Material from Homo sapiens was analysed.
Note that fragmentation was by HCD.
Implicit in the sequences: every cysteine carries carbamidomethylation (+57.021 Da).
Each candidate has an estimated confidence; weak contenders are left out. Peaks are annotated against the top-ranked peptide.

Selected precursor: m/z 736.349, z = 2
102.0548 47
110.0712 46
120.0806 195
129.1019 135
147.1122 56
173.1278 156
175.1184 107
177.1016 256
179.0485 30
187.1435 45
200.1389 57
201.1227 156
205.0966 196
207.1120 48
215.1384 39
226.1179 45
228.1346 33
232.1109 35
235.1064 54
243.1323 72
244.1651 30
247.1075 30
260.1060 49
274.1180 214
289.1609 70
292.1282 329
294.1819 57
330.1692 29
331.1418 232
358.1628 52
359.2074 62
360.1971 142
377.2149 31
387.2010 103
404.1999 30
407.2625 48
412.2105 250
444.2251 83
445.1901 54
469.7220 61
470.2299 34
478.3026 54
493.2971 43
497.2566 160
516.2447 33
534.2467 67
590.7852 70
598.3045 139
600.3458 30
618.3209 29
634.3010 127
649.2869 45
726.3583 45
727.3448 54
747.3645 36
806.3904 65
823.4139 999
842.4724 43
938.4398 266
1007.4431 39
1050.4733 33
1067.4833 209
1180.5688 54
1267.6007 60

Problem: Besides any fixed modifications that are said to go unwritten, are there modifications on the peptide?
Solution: No modification to report.

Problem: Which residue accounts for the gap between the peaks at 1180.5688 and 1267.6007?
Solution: Measured gap 87.0319 versus residue mass 87.0320: a match to serine (S).

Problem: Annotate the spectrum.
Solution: 175.1184 y1; 289.1609 y2; 360.1971 y3; 497.2566 y4; 598.3045 y5; 726.3583 y6; 823.4139 y7; 412.2105 y7++; 938.4398 y8; 469.7220 y8++; 1067.4833 y9; 1180.5688 y10; 590.7852 y10++; 1267.6007 y11; 634.3010 y11++; 205.0966 b2; 292.1282 b3; 649.2869 b6; 806.3904 y7-NH3; 274.1180 b3-H2O; 387.2010 b4-H2O; 516.2447 b5-H2O; 177.1016 a2; 727.3448 precursor-H2O++; 173.1278 SL-CO internal; 201.1227 SL internal; 207.1120 FS-CO internal; 215.1384 LE-CO internal; 226.1179 PQ internal; 235.1064 FS internal; 243.1323 LE internal; 358.1628 LED internal; 445.1901 SLED internal; 102.0548 imm(E); 110.0712 imm(H); 120.0806 imm(F)

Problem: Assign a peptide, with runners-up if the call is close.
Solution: GFSLEDPQTHANR, probability 99%